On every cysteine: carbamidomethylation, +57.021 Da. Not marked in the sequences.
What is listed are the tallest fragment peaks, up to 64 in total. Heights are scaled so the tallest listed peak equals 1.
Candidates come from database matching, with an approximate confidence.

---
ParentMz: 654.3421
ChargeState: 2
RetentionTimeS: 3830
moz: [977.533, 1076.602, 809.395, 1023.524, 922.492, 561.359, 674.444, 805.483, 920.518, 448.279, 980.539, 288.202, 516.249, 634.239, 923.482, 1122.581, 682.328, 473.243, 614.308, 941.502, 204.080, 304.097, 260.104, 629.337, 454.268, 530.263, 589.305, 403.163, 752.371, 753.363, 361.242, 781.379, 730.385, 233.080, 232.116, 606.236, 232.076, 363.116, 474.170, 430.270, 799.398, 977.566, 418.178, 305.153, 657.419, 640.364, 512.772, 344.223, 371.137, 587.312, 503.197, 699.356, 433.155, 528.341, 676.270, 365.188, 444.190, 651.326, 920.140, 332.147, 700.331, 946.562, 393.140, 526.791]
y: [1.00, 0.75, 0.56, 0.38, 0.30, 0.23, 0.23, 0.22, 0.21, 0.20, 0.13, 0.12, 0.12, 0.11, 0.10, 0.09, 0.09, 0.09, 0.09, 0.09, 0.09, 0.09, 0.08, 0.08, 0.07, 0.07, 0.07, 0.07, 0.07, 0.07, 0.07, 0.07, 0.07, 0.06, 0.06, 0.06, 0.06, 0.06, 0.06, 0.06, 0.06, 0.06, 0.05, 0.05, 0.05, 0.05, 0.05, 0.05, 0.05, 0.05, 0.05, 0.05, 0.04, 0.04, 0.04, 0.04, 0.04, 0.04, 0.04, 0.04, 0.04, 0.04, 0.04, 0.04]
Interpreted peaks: y3+ at 361.242 | y4+ at 448.279 | y5+ at 561.359 | y6+ at 674.444 | y7+ at 805.483 | y8+ at 920.518 | y9+ at 977.533 | y10+ at 1076.602 | b2+ at 232.076 | b5+ at 503.197 | b6+ at 634.239 | y3-NH3+ at 344.223 | y4-H2O+ at 430.270 | y6-NH3+ at 657.419 | a2+ at 204.080 | a6+ at 606.236 | int(CV) at 260.104 | int(GDM) at 304.097 | int(VGDM) at 403.163 | int(DMII) at 473.243
Possible peptides:
#1 ACVGDMIISTIK | firm
Formula: C55H98N14O18S2
Precursor error: +5.5 ppm
Explained intensity: 49%
Bond coverage: 8 of 11
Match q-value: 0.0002
Observed mass: 1306.670 Da

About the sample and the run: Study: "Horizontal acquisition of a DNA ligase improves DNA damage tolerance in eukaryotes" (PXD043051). The analysed material came from Adineta vaga. Proteolytic enzyme: trypsin. MS used: timsTOF Pro.